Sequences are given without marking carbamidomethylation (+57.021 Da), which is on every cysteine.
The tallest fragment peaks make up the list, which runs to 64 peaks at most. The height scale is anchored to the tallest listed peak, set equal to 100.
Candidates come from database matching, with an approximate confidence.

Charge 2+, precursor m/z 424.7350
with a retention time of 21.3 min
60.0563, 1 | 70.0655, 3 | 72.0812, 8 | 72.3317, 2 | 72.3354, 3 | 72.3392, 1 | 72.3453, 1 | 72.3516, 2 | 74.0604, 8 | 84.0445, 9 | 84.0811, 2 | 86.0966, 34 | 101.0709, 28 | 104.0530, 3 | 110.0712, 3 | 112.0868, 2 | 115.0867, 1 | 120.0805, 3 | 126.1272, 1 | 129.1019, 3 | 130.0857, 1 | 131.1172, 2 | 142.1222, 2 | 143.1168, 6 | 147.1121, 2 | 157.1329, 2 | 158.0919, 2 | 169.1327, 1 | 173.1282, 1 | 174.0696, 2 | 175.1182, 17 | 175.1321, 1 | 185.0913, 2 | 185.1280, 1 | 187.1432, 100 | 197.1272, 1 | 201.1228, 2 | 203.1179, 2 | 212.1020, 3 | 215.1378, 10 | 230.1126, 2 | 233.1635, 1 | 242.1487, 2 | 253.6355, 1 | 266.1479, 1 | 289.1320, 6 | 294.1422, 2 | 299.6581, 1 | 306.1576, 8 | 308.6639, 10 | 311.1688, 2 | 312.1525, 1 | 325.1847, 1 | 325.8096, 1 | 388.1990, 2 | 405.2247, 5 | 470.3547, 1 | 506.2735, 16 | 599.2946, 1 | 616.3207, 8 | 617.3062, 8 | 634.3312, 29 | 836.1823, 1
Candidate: TLQTVMR - very high, 99%
Modified residues: none | Calculated monoisotopic mass: 847.4586 Da | Bond coverage: 5 of 6 | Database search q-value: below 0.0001 | Protein match: histidine kinase (NITMOv2_1387, A0A0K2GAB1) | Location: 329-335 | Species: Nitrospira moscoviensis | Neutral mass: 847.455 Da | Order not fixed by the main ion series: T1-L2
Peak annotations: imm. V at 72.0812 | a1 at 74.0604 | imm. Q-NH3 at 84.0445 | imm. L/I at 86.0966 | imm. Q at 101.0709 | imm. M at 104.0530 | imm. R-NH3 at 112.0868 | y1-NH3 at 158.0919 | int. TV-CO at 173.1282 | y1 at 175.1182 | a2 at 187.1432 | b2-H2O at 197.1272 | int. TV at 201.1228 | int. QT-H2O at 212.1020 | b2 at 215.1378 | int. QT at 230.1126 | int. LQ at 242.1487 | y2-NH3 at 289.1320 | y2 at 306.1576 | y5-H2O++ at 308.6639 | b3-H2O at 325.1847 | y3-NH3 at 388.1990 | y3 at 405.2247 | y4 at 506.2735 | y5-H2O at 616.3207 | y5-NH3 at 617.3062 | y5 at 634.3312

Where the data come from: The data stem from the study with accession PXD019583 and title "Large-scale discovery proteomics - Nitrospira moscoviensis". The origin of the sample is Nitrospira moscoviensis. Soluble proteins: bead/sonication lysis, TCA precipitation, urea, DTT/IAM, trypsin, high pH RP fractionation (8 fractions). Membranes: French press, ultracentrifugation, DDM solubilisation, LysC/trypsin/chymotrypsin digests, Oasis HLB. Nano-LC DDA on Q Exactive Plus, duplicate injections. The sample: run type: fraction series; strain: M-1; genome: NZ_CP011801.1; material: cells; medium: NOB mineral salts medium with nitrite; setting: membrane bioreactor, steady state; extract: soluble protein fraction, high pH reversed-phase fractionated; fraction: high pH fraction 8. Digestion of the proteins employed trypsin.